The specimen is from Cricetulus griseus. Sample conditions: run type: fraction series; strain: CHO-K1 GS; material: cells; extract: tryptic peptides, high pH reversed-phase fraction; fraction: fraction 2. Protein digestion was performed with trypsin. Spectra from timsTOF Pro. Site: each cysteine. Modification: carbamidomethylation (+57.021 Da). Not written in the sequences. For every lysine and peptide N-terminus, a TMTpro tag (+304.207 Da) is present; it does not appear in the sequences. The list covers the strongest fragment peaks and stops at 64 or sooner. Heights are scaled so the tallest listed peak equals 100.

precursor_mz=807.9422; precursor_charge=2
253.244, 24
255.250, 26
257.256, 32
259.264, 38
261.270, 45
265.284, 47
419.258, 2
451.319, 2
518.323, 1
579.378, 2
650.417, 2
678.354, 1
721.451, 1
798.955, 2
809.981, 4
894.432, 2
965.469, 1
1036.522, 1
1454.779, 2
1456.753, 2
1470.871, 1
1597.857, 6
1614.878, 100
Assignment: NVCSEAAQK
Reliability: 0.90
PTMs: only the fixed ones
Formula: C55[13C]14H117N15[15N]4O22S
Precursor mass error: +0.4 ppm
Bond coverage: 7 of 8
Source protein: Ribulose-phosphate 3-epimerase (Rpe, A0A8C2MKD3)
Location: 222-230
Labelled peaks: 1614.878 prec, 894.432 b5, 650.417 y3, 579.378 y2, 451.319 y1, 419.258 b1, 721.451 y4, 518.323 b2, 965.469 b6, 678.354 b3